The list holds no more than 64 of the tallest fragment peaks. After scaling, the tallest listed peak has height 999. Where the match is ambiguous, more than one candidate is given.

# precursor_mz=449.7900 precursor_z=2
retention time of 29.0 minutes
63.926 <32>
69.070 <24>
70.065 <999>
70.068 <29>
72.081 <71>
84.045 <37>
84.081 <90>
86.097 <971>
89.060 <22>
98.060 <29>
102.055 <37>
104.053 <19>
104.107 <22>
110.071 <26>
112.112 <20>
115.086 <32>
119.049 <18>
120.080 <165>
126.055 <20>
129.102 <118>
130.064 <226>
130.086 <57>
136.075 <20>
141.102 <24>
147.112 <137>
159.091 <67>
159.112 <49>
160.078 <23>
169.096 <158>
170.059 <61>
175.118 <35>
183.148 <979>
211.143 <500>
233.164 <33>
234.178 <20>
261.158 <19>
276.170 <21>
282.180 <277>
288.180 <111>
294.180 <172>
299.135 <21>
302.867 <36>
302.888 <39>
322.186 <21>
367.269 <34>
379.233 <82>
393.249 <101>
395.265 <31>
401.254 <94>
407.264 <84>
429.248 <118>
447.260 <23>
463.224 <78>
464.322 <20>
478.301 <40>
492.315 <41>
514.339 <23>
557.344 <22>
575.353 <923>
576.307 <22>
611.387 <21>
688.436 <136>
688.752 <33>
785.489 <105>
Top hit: LPLPALFK (0.99)
Modified residues: none
Molecular formula: C46H75N9O9
Bonds covered: 7 of 7
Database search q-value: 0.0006
Neutral mass: 897.565 Da
Order taken from the database: none
Peaks accounted for: imm(P) (70.065), a2 (183.148), imm(L/I) (86.097), y5 (575.353), b2 (211.143), internal LPA (282.180), y2 (294.180), imm(F) (120.080), internal PA (169.096), y1 (147.112), y6 (688.436), y1-H2O (129.102), internal PALF (429.248), y5++ (288.180), y7 (785.489), y7++ (393.249), imm(K-NH3) (84.081), y3 (407.264), internal PLPA (379.233), y1-NH3 (130.086), b5 (492.315), y4 (478.301), internal LF-CO (233.164), internal LPAL (395.265), internal PA-CO (141.102), y2-H2O (276.170), a5 (464.322), internal LF (261.158)

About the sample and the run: The sample is from Mus musculus. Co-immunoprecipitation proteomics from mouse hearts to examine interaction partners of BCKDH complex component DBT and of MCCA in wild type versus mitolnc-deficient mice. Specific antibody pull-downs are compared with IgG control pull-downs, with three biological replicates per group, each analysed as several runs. Sample conditions: treatment: anti-DBT antibody pull-down. Enzymatic digestion was performed using trypsin. The fragmentation method was HCD, and the measurements were made on Q Exactive.